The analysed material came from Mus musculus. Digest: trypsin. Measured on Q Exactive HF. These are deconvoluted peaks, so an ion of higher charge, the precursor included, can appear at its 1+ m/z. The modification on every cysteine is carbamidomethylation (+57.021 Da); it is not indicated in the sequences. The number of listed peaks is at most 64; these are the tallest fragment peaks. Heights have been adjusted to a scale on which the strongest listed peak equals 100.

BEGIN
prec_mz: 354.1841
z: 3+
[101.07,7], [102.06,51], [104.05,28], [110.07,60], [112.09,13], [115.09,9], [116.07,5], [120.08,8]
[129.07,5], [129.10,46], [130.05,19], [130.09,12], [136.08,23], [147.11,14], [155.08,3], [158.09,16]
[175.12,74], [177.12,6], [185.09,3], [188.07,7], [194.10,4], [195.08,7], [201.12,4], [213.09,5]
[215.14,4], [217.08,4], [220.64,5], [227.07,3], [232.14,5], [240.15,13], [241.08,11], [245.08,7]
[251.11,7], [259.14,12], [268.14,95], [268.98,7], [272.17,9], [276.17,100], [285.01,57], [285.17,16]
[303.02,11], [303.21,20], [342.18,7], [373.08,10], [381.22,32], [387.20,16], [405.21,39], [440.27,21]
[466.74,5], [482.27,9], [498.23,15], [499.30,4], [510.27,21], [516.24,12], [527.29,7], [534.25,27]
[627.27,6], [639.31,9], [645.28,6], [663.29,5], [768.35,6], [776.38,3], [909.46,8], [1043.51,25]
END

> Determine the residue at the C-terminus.
R (arginine).

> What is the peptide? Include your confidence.
QRLEEETR
Match probability: 0.99
Competing matches: none

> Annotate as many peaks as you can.
ion	m/z
a1	101.07
Imm-E	102.06
Imm-R-NH3	112.09
y1-NH3	158.09
y1	175.12
y3-H2O++	194.10
y2-NH3	259.14
b2-NH3	268.14
y2	276.17
b2	285.17
b3-NH3	381.22
y3-H2O	387.20
y3	405.21
y7++	466.74
a4	499.30
b4-NH3	510.27
y4-H2O	516.24
b4	527.29
y4	534.25
b5-NH3	639.31
y5-H2O	645.28
y5	663.29
b6-NH3	768.35
y6	776.38

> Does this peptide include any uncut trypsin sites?
Yes: after R2 (1 in all).

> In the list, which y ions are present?
y1, y2, y3, y4, y5, y6 and y7.